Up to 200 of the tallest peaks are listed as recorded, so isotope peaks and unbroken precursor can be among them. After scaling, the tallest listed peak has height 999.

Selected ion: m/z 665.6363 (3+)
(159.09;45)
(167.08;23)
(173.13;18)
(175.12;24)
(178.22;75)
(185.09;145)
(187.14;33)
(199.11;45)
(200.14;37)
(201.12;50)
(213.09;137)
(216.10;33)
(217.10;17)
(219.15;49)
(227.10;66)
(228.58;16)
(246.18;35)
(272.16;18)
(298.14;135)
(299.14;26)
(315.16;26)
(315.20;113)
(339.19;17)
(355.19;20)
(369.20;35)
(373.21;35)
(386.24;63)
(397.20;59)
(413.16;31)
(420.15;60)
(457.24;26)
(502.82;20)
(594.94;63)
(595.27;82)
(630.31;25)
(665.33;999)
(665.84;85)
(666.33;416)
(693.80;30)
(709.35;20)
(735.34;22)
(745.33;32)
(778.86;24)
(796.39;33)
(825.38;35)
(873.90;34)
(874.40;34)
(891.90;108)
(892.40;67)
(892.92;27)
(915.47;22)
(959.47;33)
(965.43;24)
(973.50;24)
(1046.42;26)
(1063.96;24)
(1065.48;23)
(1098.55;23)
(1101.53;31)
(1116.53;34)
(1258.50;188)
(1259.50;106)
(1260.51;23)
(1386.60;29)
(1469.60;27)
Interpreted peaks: 159.09 imm. W, 185.09 a2, 200.14 y2-H2O, 201.12 y2-NH3, 213.09 b2, 298.14 PEA internal, 299.14 PEA internal isotope, 315.20 y3, 369.20 y4-NH3, 386.24 y4, 397.20 PEAV internal, 413.16 DPEA internal, 594.94 y16+++, 595.27 y16+++ isotope, 630.31 y6, 693.80 y12++, 745.33 y7, 778.86 y14++, 891.90 y16++, 892.40 y16++ isotope, 1046.42 y9, 1258.50 y11, 1259.50 y11 isotope, 1260.51 y11 2nd isotope, 1386.60 y12
Best candidate: PDPEAVKPDDWDEDAPAK
Posterior probability: 90%
Modified residues: none; Calculated monoisotopic mass: 1993.8905 Da; Precursor mass error: -1.7 ppm; Cleavages seen: 9 of 17; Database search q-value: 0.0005; Termini: one end was not made by the enzyme

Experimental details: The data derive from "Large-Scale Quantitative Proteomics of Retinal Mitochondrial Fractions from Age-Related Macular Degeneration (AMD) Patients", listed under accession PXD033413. Derived from Homo sapiens. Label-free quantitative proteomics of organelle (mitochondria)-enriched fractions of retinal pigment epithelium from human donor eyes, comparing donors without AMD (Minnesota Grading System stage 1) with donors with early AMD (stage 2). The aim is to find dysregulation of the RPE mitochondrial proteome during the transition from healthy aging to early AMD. Sample conditions: material: retinal pigment epithelium, organelle-enriched fraction; clinical group: early AMD (Minnesota Grading System stage 2). Protease for the digest: trypsin. Analysis was carried out on Orbitrap Fusion Lumos.